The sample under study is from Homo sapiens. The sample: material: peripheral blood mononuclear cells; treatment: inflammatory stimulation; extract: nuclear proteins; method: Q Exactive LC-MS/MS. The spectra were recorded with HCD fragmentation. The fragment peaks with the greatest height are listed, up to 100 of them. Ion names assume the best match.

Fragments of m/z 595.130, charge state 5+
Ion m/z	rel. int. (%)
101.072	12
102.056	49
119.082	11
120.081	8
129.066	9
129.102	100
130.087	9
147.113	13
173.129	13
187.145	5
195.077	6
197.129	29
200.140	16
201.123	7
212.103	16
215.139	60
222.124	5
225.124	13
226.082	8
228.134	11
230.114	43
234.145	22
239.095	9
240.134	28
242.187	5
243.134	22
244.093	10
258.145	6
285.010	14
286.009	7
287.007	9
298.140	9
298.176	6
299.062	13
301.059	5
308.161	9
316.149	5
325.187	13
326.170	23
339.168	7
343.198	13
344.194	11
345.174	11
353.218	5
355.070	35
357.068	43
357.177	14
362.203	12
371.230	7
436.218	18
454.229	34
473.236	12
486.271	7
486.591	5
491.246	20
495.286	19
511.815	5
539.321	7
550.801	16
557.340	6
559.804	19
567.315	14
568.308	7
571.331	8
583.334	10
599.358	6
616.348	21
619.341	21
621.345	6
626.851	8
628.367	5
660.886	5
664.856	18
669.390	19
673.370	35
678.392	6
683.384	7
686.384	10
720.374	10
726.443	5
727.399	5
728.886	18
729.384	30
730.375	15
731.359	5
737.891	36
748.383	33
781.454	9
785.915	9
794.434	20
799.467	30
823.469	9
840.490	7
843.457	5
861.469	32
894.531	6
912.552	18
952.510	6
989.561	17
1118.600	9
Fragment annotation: 129.102 -> y1-18, 215.139 -> a2, 102.056 -> a1, 230.114 -> int(TQ), 737.891 -> y12^2, 673.370 -> y11^2, 454.229 -> b4-18, 748.383 -> y6, 861.469 -> y7, 729.384 -> y12-17^2, 326.170 -> b3-18, 243.134 -> b2, 234.145 -> y2, 619.341 -> y5, 616.348 -> y10^2, 794.434 -> y13^2, 491.246 -> y4, 495.286 -> y8^2, 559.804 -> y9^2, 728.886 -> y12-18^2, 664.856 -> y11-17^2, 989.561 -> y8, 200.140 -> int(NL-28), 212.103 -> int(TQ-18), 550.801 -> y9-18^2, 730.375 -> y6-18, 357.177 -> int(LEN), 567.315 -> b5-18, 325.187 -> int(LTQ-18), 147.113 -> y1, 343.198 -> int(LTQ), 173.129 -> int(SL-28), 225.124 -> b2-18, 101.072 -> Q immonium, 473.236 -> y4-18, 362.203 -> y3, 345.174 -> y3-17, 344.194 -> y3-18, 228.134 -> int(NL), 244.093 -> int(EN), 1118.600 -> y9, 298.140 -> int(DSL-18), 130.087 -> y1-17, 785.915 -> y13-17^2, 226.082 -> int(EN-18), 371.230 -> int(IKQ(+0.98)), 201.123 -> int(SL), 339.168 -> int(LEN-18), 258.145 -> int(KQ(+0.98)), 316.149 -> int(DSL), 843.457 -> y7-18, 242.187 -> int(IK), 731.359 -> y6-17
Potential peptides:
- ELTQIKQ(+0.98)KVDSLLENLEKIEKEQSK, 0.55
- ELTQIKQKVDSLLENLEKIEKEQSK via the M+1 peak, 0.40
Precursor neutral mass: 2970.614 Da